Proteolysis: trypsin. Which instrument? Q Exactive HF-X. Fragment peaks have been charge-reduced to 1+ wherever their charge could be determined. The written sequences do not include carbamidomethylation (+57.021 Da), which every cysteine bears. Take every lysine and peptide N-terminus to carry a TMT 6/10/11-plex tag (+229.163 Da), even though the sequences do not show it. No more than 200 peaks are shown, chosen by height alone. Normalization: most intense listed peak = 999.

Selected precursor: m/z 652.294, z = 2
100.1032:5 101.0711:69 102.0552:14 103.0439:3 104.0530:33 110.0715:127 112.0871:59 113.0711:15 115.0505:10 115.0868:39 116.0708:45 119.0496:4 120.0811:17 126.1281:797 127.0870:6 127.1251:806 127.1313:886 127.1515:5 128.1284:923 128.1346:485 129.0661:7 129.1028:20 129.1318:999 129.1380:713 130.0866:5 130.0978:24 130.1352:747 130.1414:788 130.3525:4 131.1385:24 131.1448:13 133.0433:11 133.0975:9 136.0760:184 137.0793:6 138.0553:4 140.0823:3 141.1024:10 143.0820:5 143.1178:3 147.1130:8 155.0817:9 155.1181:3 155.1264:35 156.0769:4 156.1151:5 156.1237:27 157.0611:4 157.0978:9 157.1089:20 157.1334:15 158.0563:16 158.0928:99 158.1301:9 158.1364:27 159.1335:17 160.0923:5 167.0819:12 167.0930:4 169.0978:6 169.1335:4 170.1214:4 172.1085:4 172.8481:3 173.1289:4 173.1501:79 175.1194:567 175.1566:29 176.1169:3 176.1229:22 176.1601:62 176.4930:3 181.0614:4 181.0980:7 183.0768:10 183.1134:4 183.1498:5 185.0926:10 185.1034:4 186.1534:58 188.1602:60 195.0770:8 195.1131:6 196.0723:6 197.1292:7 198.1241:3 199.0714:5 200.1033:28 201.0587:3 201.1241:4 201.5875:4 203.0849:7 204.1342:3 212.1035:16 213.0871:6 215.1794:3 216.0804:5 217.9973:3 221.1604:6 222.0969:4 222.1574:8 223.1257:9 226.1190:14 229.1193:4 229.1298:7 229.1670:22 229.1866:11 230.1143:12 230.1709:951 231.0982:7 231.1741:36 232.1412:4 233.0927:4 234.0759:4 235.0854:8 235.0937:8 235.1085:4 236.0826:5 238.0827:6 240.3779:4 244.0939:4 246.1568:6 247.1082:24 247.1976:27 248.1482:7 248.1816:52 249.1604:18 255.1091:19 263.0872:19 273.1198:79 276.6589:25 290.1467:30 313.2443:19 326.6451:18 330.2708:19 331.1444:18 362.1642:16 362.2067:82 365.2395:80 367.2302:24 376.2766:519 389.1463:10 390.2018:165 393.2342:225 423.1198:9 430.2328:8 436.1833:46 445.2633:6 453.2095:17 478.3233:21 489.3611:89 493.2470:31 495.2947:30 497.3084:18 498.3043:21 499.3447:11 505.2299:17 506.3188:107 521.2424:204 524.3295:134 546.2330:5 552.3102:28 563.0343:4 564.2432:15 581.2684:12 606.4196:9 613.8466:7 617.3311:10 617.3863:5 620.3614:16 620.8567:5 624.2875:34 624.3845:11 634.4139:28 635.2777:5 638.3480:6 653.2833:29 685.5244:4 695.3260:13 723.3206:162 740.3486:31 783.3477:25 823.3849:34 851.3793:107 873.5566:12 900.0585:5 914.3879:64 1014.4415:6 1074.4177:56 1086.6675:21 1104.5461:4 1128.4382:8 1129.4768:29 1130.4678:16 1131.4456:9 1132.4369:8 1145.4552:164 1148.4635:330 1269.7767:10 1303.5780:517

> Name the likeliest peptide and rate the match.
CMMAQYN[Deamidated]R
Est. probability: 0.99

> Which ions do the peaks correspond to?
{"101.0711": "Imm-Q", "104.0530": "Imm-M", "112.0871": "Imm-R-NH3", "126.1281": "reporter ion", "127.1251": "reporter ion", "127.1313": "reporter ion", "128.1284": "reporter ion", "128.1346": "reporter ion", "129.1318": "reporter ion", "129.1380": "reporter ion", "130.1352": "reporter ion", "130.1414": "reporter ion", "131.1385": "reporter ion", "131.1448": "reporter ion", "133.0433": "Imm-C(cam)", "136.0760": "Imm-Y", "137.0793": "Imm-Y isotope", "157.1089": "y1-H2O", "158.0928": "y1-NH3", "175.1194": "y1", "176.1229": "y1 isotope", "230.1709": "tag ion", "231.1741": "tag ion isotope", "273.1198": "y2-NH3", "290.1467": "y2", "331.1444": "int. MAQ", "362.2067": "a1", "390.2018": "b1", "436.1833": "y3-NH3", "453.2095": "y3", "493.2470": "a2", "521.2424": "b2", "564.2432": "y4-NH3", "581.2684": "y4", "624.2875": "a3", "635.2777": "y5-NH3", "695.3260": "a4", "723.3206": "b4", "783.3477": "y6", "823.3849": "a5", "851.3793": "b5", "914.3879": "y7", "1014.4415": "b6", "1129.4768": "b7", "1303.5780": "prec"}

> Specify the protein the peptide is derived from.
Stress-induced-phosphoprotein 1 (STIP1, P31948), residues 471 to 478.

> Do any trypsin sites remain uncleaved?
Zero.

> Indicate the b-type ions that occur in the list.
b1, b2, b4, b5, b6 and b7.